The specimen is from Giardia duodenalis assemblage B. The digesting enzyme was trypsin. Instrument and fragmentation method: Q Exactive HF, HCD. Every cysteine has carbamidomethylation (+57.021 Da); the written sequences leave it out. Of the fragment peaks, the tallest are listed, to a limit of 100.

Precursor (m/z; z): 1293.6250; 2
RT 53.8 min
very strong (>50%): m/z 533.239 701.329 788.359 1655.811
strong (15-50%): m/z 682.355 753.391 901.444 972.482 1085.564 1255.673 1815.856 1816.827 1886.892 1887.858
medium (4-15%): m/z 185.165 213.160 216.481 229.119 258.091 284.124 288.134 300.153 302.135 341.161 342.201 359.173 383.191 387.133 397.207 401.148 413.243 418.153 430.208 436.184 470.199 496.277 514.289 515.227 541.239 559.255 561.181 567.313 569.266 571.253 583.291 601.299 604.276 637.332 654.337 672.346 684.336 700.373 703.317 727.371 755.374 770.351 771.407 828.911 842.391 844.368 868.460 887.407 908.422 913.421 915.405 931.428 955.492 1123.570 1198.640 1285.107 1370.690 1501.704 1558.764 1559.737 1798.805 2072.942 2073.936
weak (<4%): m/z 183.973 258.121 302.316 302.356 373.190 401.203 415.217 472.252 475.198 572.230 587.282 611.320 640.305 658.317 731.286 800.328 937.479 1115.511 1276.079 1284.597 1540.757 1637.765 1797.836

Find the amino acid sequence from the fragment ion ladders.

For precursor m/z 1293.6250 and charge 2+: neutral mass 2585.235 Da.

y ions, from the C-terminus, starting at water plus a proton (19.018):
y 436.184: +417.166 = a gap (residues unknown)
y 533.239: +97.055 = P
y 604.276: +71.037 = A
y 701.329: +97.053 = P
y 788.359: +87.030 = S
y 901.444: +113.085 = L/I
y 972.482: +71.038 = A
y 1085.564: +113.082 = L/I
y 1198.640: +113.076 = L/I
y 1255.673: +57.033 = G
y 1370.690: +115.017 = D
y 1558.764: +188.074 = perhaps G + M, or S + T (order unknown)
y 1655.811: +97.047 = P
y 1815.856: +160.045 = C(+57.02)
y 1886.892: +71.036 = A
The gap from the last y ion to the whole peptide (MH+) is 699.35, which corresponds to a gap (residues unknown)

The b series is read from the N-terminus and starts from a proton (1.007):
b2 213.160: +212.153 = perhaps L/I + V (order unknown)
b3 342.201: +129.041 = E
b4 413.243: +71.042 = A
b5 514.289: +101.046 = T
b6 700.373: +186.084 = W
b7 771.407: +71.034 = A
b8 931.428: +160.021 = C(+57.02)

Together the steps give [gap 212.153]EATWACP[gap 188.074]DGLLALSPAP[gap 417.166], with each open stretch written as its mass. Any L could be I.

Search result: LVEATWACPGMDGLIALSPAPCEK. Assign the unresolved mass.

The gap of 212.153 is LV, calculated 212.152.
The gap of 188.074 is GM, calculated 188.062.
The gap of 417.166 is C[+57.0215]EK, calculated 417.168.
Total: 2585.233 Da calculated, 2585.235 Da from the precursor.

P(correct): 99%
Fragment ions: y3 436.184; y4 533.239; y5 604.276; y6 701.329; y7 788.359; y8 901.444; y9 972.482; y10 1085.564; y11 1198.640; y12 1255.673; y13 1370.690; y15 1558.764; y16 1655.811; y17 1815.856; y17++ 908.422; y18 1886.892; y19 2072.942; b2 213.160; b3 342.201; b4 413.243; b5 514.289; b6 700.373; b7 771.407; b8 931.428; b14 1501.704; y4-H2O 515.227; y7-H2O 770.351; y15-H2O 1540.757; y17-H2O 1797.836; y17-NH3 1798.805; b5-H2O 496.277; b6-H2O 682.355; b7-H2O 753.391; b8-H2O 913.421; a2 185.165; prec-H2O++ 1284.597; prec-NH3++ 1285.107; int. VE 229.119; int. CP 258.091; int. EAT-H2O 284.124; int. TW 288.134; int. VEA 300.153; int. EAT 302.135; int. ATW-H2O 341.161; int. ATW 359.173; int. PCE 387.133; int. PGMD 401.148; int. VEAT 401.203; int. WAC 418.153; int. ATWA 430.208; int. PGMDGL 571.253; y19 13C 2073.936